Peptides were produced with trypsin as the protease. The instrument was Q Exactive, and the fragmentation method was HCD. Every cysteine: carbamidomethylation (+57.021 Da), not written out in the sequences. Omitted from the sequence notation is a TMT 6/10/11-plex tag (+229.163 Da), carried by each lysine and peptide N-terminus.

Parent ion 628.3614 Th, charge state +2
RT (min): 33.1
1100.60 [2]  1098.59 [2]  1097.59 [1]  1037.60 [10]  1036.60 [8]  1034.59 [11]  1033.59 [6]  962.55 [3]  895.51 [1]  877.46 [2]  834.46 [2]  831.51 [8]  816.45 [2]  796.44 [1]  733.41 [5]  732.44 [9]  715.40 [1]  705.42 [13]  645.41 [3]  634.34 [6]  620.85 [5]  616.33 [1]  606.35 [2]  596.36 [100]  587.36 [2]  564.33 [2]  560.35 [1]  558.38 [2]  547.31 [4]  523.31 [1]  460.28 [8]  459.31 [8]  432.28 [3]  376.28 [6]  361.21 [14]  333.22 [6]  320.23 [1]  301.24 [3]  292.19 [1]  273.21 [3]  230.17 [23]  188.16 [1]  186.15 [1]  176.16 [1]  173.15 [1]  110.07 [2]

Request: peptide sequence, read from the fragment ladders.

The neutral mass is 1254.708 Da for the 2+ precursor at m/z 628.3614.

y-ion ladder, read starting at the C-terminus, from H2O plus a proton (19.018):
y1 376.28: +357.26 = K(+229.16)
y2 523.31: +147.03 = M(+15.99)
y(n) 796.44: +273.13 = perhaps C(+57.02) + L/I, or S + W (order unknown)
y(n) 895.51: +99.07 = V
What is left from the last y ion to MH+: 360.21 = M with the terminal +229.16

Take a proton (1.007) as the start and read the b series from the N-terminus:
b1 361.21: +360.20 = M with the terminal +229.16
b2 460.28: +99.07 = V
b3 547.31: +87.03 = S
b4 634.34: +87.03 = S
b5 733.41: +99.07 = V
Whole peptide (MH+, less water) minus the last b ion: 504.29 = perhaps K(+229.16) + M(+15.99) (order unknown)

Assigned peptide MVSSVM[+15.9949]K, theoretical mass 1254.708 Da.

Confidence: 99%
What each peak is:
y1 376.28
y2 523.31
y5 796.44
y6 895.51
b1 361.21
b2 460.28
b3 547.31
b4 634.34
b5 733.41
y2-64 459.31
y3-64 558.38
y4-64 645.41
y5-64 732.44
y6-64 831.51
b4-18 616.33
b5-18 715.40
b6-64 816.45
a1 333.22
a2 432.28
a4 606.35
a5 705.42
p-64(2+) 596.36
cleaved tag 230.17